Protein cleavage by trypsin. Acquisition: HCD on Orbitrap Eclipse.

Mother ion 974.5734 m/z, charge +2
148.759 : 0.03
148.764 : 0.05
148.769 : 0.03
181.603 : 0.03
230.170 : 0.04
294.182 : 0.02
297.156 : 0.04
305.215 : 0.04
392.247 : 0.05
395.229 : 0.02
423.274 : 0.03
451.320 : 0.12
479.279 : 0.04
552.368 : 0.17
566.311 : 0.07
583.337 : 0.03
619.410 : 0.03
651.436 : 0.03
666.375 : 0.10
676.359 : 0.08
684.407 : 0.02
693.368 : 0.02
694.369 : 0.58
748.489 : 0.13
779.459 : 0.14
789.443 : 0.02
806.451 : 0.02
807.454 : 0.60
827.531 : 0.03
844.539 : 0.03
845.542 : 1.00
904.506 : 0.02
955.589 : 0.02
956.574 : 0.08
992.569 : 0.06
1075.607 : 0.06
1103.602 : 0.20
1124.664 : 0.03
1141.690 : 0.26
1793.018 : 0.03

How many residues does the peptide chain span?
It has 13 residues.

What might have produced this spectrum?
[+304.2071]-SSSQIPAQPPVTK[+304.2071] (prob. 0.99)

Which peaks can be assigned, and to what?
y1 = 451.320; y2 = 552.368; y3 = 651.436; y4 = 748.489; y5 = 845.542; y8 = 1141.690; b1 = 392.247; b2 = 479.279; b3 = 566.311; b4 = 694.369; b5 = 807.454; b6 = 904.506; b8 = 1103.602; y5-H2O = 827.531; y6-H2O = 955.589; y6-NH3 = 956.574; y8-NH3 = 1124.664; b4-H2O = 676.359; b5-H2O = 789.443; a4 = 666.375; a5 = 779.459; a8 = 1075.607; int PPV = 294.182; int PAQ = 297.156; int PPVT = 395.229; tag ion = 305.215

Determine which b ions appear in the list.
b1, b2, b3, b4, b5, b6 and b8.

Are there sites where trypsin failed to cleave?
Zero missed sites.

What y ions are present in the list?
y1, y2, y3, y4, y5 and y8.

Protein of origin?
Protein PRRC2C (Prrc2c, Q3TLH4), residues 376 to 388.